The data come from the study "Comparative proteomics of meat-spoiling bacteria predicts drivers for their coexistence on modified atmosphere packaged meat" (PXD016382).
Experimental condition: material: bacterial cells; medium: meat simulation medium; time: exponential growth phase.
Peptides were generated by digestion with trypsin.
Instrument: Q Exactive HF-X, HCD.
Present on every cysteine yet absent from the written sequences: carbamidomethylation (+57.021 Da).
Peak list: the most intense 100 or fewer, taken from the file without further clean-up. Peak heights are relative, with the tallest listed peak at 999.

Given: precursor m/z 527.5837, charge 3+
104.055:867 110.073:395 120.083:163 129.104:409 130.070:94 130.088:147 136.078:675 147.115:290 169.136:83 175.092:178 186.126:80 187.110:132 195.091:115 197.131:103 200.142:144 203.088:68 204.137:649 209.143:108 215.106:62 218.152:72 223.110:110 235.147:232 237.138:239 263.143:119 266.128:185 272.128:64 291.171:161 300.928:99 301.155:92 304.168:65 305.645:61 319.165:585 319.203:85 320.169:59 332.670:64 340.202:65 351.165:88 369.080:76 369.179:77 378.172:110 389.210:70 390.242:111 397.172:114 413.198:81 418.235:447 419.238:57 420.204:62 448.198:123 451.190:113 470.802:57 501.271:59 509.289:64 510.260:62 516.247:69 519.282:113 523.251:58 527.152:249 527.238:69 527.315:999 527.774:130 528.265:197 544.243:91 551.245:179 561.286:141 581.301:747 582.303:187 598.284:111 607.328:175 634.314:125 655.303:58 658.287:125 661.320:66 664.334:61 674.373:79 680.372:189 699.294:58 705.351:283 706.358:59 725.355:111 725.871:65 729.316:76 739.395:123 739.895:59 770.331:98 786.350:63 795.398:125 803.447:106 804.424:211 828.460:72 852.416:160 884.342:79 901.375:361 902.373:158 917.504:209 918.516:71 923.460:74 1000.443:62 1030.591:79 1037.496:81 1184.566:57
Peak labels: 147.115 y1 +K, 204.137 y2 +G, 319.165 y3 +D, 418.235 y4 +V, 581.301 y5 +Y, 680.372 y6 +V, 795.398 y7 +D, 852.416 y8 +G, 923.460 y9 +A, 1037.496 y10 +N, 1184.566 y11 +F, 661.320 y12++ +H, 725.355 y14++ +AG, 203.088 b2 +MA, 397.172 b4 +GH, 544.243 b5 +F, 658.287 b6 +N, 729.316 b7 +A, 786.350 b8 +G, 901.375 b9 +D, 451.190 b9++, 1000.443 b10 +V, 129.104 y1-H2O, 130.088 y1-NH3, 186.126 y2-H2O, 187.110 y2-NH3, 301.155 y3-H2O, 884.342 b9-NH3, 175.092 a2, 516.247 a5, 195.091 internal GH, 215.106 internal DV, 235.147 internal VY-CO, 263.143 internal VY, 266.128 internal AGH, 272.128 internal GDV, 378.172 internal DVY, 413.198 internal AGHF, 104.055 Imm-M, 110.073 Imm-H, 120.083 Imm-F, 136.078 Imm-Y, 320.169 y3 iso1, 419.238 y4 iso1, 582.303 y5 iso1, 902.373 b9 iso1
Interpretation: MAGHFNAGDVYVDGK
Estimated confidence: high, 99%
Precursor error: +12.9 ppm
Matched intensity: 59%
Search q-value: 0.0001
Protein's organism: Carnobacterium maltaromaticum
Residues the ladder does not order: none